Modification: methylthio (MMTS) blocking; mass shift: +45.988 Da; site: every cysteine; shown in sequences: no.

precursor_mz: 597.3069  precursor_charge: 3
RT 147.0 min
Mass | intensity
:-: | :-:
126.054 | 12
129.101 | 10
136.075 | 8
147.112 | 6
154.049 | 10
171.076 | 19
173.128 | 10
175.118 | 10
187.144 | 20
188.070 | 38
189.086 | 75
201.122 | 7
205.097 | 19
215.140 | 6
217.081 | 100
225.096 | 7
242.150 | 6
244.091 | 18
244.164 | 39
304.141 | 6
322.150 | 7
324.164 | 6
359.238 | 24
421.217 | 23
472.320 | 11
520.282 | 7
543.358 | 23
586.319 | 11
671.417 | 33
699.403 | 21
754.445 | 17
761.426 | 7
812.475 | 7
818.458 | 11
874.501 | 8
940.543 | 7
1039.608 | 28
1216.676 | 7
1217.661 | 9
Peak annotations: {"175.12": "y1", "359.24": "y3", "472.32": "y4", "543.36": "y5", "671.42": "y6", "818.46": "y7", "189.09": "b2", "171.08": "b2-H2O"}
Best match: STQDLADQLM(+15.99)QAIAIR
Estimated confidence: 90%
Matched intensity: 30% | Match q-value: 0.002 | Neutral mass: 1788.899 Da
Probably co-isolated: SELPSHVVQLLDNLPK/3 at m/z 597.00, with y1 147.11, b2 217.08, y2 244.16, y5 586.32, y6 699.40, y8 940.54, y9 1039.61

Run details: The sample derives from Saccharomyces cerevisiae. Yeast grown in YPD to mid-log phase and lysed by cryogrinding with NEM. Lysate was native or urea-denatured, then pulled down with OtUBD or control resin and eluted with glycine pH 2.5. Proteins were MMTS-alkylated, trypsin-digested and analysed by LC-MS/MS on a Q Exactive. Experimental condition: material: whole cell lysate, affinity pulldown eluate; medium: YPD; time: mid-exponential phase. Proteolysis was carried out with trypsin. Note that the instrument was Q Exactive.